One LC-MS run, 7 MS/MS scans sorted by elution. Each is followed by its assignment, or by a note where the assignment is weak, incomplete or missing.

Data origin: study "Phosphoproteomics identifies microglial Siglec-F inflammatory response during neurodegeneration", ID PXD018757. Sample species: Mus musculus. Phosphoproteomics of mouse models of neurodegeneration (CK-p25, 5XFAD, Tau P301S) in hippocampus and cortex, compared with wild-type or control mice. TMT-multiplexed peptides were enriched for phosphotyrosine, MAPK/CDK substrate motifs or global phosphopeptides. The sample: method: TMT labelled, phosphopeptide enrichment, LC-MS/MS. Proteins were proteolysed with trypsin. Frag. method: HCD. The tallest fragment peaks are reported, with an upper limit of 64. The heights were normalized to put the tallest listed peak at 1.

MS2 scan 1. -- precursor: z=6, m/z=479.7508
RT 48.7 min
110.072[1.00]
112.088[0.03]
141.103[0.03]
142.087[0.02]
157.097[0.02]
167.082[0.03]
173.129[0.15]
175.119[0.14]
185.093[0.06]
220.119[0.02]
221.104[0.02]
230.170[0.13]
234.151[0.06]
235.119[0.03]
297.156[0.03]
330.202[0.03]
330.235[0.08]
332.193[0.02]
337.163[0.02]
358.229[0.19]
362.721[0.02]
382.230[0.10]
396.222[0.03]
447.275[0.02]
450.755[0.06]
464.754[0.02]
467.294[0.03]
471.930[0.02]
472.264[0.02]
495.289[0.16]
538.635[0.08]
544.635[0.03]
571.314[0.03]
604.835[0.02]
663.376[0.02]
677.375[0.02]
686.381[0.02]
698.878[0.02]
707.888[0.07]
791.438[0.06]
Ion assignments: y1 = 175.119, y5(2+) = 330.202, b1 = 358.229, b2 = 495.289, b4 = 663.376, b4(2+) = 332.193, b5 = 791.438, b5(2+) = 396.222, b6(2+) = 464.754, a1 = 330.235, a2 = 467.294, int PS-CO = 157.097, int PS-H2O = 167.082, int PS = 185.093, int HP = 235.119, int PAQ = 297.156, int AQH = 337.163, imm(H) = 110.072, imm(R-NH3) = 112.088, cleaved tag = 230.170
Rank 1: [+229.1629]-QHPAQHHPSITSLNRNS[+79.9663]LTNRR (very low, 30%); alternatively [+229.1629]-QHPAQHHPSITS[+79.9663]LNRNSLTNRR (very low, 20%); alternatively [+229.1629]-QHPAQHHPS[+79.9663]ITSLNRNSLTNRR (very low, 20%); alternatively [+229.1629]-QHPAQHHPSIT[+79.9663]SLNRNSLTNRR (very low, 15%); alternatively anything else (very low, 15%)
The fragments leave the site open.

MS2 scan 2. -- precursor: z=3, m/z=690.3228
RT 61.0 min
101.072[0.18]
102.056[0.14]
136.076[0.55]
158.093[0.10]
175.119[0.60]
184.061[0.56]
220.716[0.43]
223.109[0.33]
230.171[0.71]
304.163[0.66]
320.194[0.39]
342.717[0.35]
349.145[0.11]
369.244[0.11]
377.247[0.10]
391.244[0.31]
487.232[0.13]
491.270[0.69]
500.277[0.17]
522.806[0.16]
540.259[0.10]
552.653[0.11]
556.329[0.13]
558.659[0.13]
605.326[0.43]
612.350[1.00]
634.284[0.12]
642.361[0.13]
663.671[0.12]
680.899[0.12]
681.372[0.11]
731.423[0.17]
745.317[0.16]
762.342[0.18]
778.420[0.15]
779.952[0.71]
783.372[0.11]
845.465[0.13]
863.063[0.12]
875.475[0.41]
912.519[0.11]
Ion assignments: y1 = 175.119, y2 = 304.163, y5 = 634.284, y6 = 762.342, b7(2+) = 540.259, y1-NH3 = 158.093, y6-NH3 = 745.317, b4-H3PO4(2+) = 320.194, b7-H3PO4(2+) = 491.270, b9-H3PO4(2+) = 605.326, imm(Q) = 101.072, imm(E) = 102.056, cleaved tag = 230.171
Rank 1: [+229.1629]-RPSS[+79.9663]LNDLDQSQDER (moderate, 70%); alternatively [+229.1629]-RPS[+79.9663]SLNDLDQSQDER (very low, 20%)
The fragments leave the site open.

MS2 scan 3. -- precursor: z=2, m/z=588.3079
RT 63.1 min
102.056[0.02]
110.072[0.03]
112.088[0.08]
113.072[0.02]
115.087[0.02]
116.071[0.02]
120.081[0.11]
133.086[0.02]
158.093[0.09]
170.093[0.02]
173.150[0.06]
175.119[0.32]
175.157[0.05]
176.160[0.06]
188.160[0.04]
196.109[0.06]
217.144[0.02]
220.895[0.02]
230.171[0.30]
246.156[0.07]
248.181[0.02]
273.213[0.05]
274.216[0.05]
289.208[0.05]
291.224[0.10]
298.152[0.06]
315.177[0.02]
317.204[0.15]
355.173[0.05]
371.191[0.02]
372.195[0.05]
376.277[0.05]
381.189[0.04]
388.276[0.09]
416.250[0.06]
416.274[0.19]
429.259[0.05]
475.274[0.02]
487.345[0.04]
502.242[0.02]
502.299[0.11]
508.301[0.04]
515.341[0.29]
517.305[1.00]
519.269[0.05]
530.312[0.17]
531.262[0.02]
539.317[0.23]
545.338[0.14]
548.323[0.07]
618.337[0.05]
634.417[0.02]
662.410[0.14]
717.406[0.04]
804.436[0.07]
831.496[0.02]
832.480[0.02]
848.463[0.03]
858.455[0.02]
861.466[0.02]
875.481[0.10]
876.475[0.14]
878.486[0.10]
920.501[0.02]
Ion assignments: y1 = 175.119, y2 = 246.156, b1 = 317.204, b2 = 416.274, b3 = 515.341, b4 = 662.410, y1-NH3 = 158.093, y3-H2O = 315.177, b6-H3PO4 = 832.480, a1 = 289.208, a2 = 388.276, a3 = 487.345, a4 = 634.417, p-H3PO4(2+) = 539.317, imm(R-NH3) = 112.088, imm(F) = 120.081, cleaved tag = 230.171
Rank 1: [+229.1629]-SVVFT[+79.9663]SAR (low, 55%); alternatively [+229.1629]-SVVFTS[+79.9663]AR (low, 45%)
The fragments leave the site open.

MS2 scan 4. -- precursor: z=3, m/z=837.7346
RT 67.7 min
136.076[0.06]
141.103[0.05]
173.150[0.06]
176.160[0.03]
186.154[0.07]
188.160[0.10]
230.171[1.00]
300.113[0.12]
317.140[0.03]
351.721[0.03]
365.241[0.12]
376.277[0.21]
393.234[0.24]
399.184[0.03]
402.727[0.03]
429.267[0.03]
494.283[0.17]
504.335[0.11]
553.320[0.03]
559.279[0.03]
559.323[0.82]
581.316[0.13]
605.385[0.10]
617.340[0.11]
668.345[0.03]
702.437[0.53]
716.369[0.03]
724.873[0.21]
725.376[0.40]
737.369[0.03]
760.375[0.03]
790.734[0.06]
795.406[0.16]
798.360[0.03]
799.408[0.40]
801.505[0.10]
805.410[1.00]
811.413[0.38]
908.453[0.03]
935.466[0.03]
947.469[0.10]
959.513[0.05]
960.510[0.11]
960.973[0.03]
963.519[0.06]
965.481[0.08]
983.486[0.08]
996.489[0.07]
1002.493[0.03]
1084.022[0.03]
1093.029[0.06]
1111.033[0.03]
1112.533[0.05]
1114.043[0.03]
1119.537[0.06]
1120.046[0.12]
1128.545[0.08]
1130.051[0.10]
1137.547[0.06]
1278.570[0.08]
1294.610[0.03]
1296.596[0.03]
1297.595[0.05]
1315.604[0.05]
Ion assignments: y1 = 376.277, y2 = 504.335, y3 = 605.385, y4 = 702.437, y4(2+) = 351.721, y5 = 801.505, y7(2+) = 559.323, y10(2+) = 724.873, b1 = 393.234, b2 = 494.283, b3 = 581.316, b4 = 668.345, b5-H3PO4 = 737.369, b7-H3PO4 = 965.481, a1 = 365.241, a3 = 553.320, imm(Y) = 136.076, cleaved tag = 230.171
Rank 1: [+229.1629]-YTSSS[+79.9663]LDSEDC[+57.0215]RVPTQK[+229.1629] (high, 90%); alternatively [+229.1629]-YTSS[+79.9663]SLDSEDC[+57.0215]RVPTQK[+229.1629] (very low, 10%)
The fragments leave the site open.

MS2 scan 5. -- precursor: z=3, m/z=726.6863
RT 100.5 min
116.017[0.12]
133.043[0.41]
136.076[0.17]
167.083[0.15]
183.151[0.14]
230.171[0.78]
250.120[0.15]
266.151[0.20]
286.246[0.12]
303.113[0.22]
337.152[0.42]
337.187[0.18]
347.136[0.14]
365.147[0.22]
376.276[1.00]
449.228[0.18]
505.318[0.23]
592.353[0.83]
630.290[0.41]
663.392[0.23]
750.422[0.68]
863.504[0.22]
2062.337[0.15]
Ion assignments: y1 = 376.276, y2 = 505.318, y3 = 592.353, y4 = 663.392, y5 = 750.422, y6 = 863.504, int PPA = 266.151, int AC[+57.0215]A = 303.113, imm(C(cam)) = 133.043, cleaved tag = 230.171
Rank 1: [+42.0106]-SSPS[+79.9663]PPAPVAC[+57.0215]AAISASEK[+229.1629] (low, 45%); alternatively [+42.0106]-SS[+79.9663]PSPPAPVAC[+57.0215]AAISASEK[+229.1629] (very low, 35%); alternatively [+42.0106]-S[+79.9663]SPSPPAPVAC[+57.0215]AAISASEK[+229.1629] (very low, 5%)
The fragments leave the site open.

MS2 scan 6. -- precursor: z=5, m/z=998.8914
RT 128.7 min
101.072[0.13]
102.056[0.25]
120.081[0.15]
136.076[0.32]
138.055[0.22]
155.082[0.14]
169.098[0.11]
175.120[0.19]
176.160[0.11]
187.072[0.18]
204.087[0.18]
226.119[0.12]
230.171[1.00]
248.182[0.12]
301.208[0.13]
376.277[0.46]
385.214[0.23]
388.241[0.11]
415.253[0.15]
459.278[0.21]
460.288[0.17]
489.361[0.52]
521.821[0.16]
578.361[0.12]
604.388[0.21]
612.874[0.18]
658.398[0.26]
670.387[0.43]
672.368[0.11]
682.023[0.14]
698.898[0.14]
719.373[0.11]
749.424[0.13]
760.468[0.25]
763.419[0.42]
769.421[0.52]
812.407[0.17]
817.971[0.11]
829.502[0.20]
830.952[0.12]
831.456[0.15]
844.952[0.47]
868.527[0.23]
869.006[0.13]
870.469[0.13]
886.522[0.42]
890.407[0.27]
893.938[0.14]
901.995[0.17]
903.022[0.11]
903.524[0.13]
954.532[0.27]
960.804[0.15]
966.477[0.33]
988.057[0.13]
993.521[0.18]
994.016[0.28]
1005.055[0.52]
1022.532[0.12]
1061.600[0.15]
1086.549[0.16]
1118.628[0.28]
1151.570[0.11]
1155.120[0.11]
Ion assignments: y1 = 376.277, y2 = 489.361, y3 = 604.388, y5 = 829.502, y5(2+) = 415.253, y6 = 886.522, y9(2+) = 760.468, y13(2+) = 954.532, y14(2+) = 1005.055, y15(2+) = 1061.600, b1 = 301.208, b2 = 388.241, b3 = 459.278, b6(2+) = 521.821, b7(2+) = 578.361, b9(2+) = 719.373, b11(2+) = 812.407, b12(2+) = 893.938, b8-H3PO4(2+) = 612.874, b9-H3PO4(2+) = 670.387, b10-H3PO4(2+) = 698.898, b11-H3PO4(2+) = 763.419, b12-H3PO4(2+) = 844.952, int GP = 155.082, int AP = 169.098, int GE = 187.072, int PQ = 226.119, imm(Q) = 101.072, imm(E) = 102.056, imm(Y) = 136.076, cleaved tag = 230.171
Rank 1: [+229.1629]-ASAPEK[+229.1629]LS[+79.9663]DGEYIS[+79.9663]DGEEGEDAITGDTDK[+229.1629]YLGPQDLK[+229.1629] (high, 85%); alternatively [+229.1629]-ASAPEK[+229.1629]LS[+79.9663]DGEYISDGEEGEDAIT[+79.9663]GDTDK[+229.1629]YLGPQDLK[+229.1629] (very low, 10%)
The fragments leave the site open.

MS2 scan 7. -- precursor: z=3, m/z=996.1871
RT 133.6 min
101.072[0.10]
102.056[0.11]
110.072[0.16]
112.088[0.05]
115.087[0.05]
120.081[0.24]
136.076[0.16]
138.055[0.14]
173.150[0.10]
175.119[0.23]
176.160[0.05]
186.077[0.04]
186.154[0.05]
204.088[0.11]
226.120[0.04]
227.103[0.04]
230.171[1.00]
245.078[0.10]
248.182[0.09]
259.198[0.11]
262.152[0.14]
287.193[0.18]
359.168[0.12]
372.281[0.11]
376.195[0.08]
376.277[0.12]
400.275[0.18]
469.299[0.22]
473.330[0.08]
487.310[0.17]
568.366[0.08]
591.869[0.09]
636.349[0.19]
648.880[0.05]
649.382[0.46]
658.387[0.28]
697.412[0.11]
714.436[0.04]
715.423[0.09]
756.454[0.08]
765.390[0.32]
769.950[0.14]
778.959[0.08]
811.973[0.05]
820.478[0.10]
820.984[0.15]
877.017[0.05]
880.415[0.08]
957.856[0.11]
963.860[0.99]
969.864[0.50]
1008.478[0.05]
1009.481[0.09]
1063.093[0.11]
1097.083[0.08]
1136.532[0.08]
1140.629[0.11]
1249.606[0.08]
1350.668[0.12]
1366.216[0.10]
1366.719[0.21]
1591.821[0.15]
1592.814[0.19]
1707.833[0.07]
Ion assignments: y1 = 175.119, y2 = 262.152, y3 = 376.195, y5 = 636.349, y6 = 765.390, y7 = 880.415, y8 = 1008.478, y9 = 1136.532, y10 = 1249.606, y11 = 1350.668, y13 = 1591.821, b1 = 287.193, b2 = 400.275, y3-NH3 = 359.168, b3-H3PO4 = 469.299, b4-H3PO4 = 568.366, b5-H3PO4 = 697.412, b7-H3PO4(2+) = 591.869, b8-H3PO4(2+) = 649.382, b10-H3PO4(2+) = 769.950, b11-H3PO4(2+) = 820.478, b12-H3PO4(2+) = 877.017, a1 = 259.198, a2 = 372.281, int VEK[+229.1629]Q = 714.436, imm(Q) = 101.072, imm(E) = 102.056, imm(R-NH3) = 112.088, imm(F) = 120.081, cleaved tag = 230.171, b11-H3PO4(2+) iso1 = 820.984, y13 iso1 = 1592.814
Rank 1: [+229.1629]-GLS[+79.9663]VEK[+229.1629]QDLQTLQQDEFLNSR (high, 95%)